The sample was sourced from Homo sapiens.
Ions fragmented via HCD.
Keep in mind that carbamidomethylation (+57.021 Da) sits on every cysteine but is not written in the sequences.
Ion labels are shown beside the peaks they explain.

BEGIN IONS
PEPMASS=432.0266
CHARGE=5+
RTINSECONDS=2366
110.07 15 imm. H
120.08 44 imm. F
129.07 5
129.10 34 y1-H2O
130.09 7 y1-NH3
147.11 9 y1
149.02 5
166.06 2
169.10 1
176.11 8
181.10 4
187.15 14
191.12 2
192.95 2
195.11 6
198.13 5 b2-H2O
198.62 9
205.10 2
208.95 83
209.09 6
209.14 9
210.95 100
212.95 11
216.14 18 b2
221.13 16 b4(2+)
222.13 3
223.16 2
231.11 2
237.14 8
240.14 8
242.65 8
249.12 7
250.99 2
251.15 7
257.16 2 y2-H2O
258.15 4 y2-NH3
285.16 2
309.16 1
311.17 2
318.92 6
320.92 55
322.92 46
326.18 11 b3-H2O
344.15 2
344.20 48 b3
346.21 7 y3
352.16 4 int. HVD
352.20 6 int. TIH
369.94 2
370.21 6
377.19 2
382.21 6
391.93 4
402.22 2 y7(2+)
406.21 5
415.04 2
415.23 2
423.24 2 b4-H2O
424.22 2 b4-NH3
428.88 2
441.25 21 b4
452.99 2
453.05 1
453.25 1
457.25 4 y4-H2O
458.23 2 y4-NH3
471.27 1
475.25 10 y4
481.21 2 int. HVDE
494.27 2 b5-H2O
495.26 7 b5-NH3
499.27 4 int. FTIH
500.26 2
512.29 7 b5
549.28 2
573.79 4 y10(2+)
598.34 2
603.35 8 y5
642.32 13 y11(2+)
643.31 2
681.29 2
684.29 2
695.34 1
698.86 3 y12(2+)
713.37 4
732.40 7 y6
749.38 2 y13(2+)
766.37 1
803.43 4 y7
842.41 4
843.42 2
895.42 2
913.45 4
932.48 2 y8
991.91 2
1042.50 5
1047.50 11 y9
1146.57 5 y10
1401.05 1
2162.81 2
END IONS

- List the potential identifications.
    SKQPAFTIHVDEAEKEAQK [almost certain]